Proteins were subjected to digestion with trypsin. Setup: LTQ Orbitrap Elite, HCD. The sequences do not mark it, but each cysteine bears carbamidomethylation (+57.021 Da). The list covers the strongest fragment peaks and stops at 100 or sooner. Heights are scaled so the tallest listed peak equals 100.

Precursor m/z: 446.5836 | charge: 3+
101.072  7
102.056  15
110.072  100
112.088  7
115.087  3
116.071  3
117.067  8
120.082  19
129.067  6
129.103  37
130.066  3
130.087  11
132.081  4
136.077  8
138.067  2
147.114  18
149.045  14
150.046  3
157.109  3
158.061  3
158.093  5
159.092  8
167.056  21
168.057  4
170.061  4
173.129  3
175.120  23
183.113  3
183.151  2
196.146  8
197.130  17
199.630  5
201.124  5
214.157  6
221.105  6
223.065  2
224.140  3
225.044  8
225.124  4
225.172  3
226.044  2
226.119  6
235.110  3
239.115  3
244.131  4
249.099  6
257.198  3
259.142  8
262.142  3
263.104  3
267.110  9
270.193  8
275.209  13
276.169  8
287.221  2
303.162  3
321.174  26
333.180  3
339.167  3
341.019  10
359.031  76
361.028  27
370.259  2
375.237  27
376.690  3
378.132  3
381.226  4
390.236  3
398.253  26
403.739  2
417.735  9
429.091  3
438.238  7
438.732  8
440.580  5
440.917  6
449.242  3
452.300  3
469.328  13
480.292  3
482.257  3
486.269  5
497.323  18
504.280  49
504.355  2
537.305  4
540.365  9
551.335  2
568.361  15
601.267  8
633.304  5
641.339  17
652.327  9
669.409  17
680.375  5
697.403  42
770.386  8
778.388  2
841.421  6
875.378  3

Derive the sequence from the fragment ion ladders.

The precursor has m/z 446.5836 and charge 3+, which gives a neutral mass of 1336.729 Da.

y-ion series, C-terminus onward, starting at 19.018 (water plus a proton):
y1 175.120: +156.102 = R
y2 276.169: +101.049 = T
y3 375.237: +99.068 = V
y4 504.280: +129.043 = E
y5 641.339: +137.059 = H
y6 770.386: +129.047 = E
y7 841.421: +71.035 = A
From the final y ion to the full peptide (MH+): 496.32 = a gap (residues unknown)

The b ions, taken from the N-terminus, build up from a proton (1.007):
b2 270.193: +269.186 = a gap that may be L/I + R (this step gives no order)
b3 398.253: +128.060 = Q
b4 497.323: +99.070 = V
b5 568.361: +71.038 = A
b6 697.403: +129.042 = E

Sequence with mass gaps: [gap 269.186]QVAEHEVTR.

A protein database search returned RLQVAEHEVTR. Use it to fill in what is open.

The gap of 269.186 is RL, calculated 269.185.
Peptide mass: 1336.721 Da (calculated).

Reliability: firm, 99%
Fragment assignments:
101.072 → imm. Q
102.056 → imm. E
110.072 → imm. H
112.088 → imm. R-17
157.109 → y(1)-18
158.093 → y(1)-17
173.129 → internal VT-28
175.120 → y(1)
183.113 → internal VT-18
199.630 → b(3)^2+
201.124 → internal VT
239.115 → internal EH-28
244.131 → y(4)-17^2+
249.099 → internal EH-18
259.142 → y(2)-17
267.110 → internal EH
270.193 → b(2)
276.169 → y(2)
321.174 → y(5)^2+
370.259 → a(3)
375.237 → y(3)
376.690 → y(6)-18^2+
381.226 → b(3)-17
398.253 → b(3)
417.735 → b(7)^2+
440.580 → precursor-18^3+
440.917 → precursor-18^3+ iso1
469.328 → a(4)
480.292 → b(4)-17
482.257 → b(8)^2+
486.269 → y(4)-18
497.323 → b(4)
504.280 → y(4)
540.365 → a(5)
551.335 → b(5)-17
568.361 → b(5)
641.339 → y(5)
669.409 → a(6)
680.375 → b(6)-17
697.403 → b(6)
770.386 → y(6)
841.421 → y(7)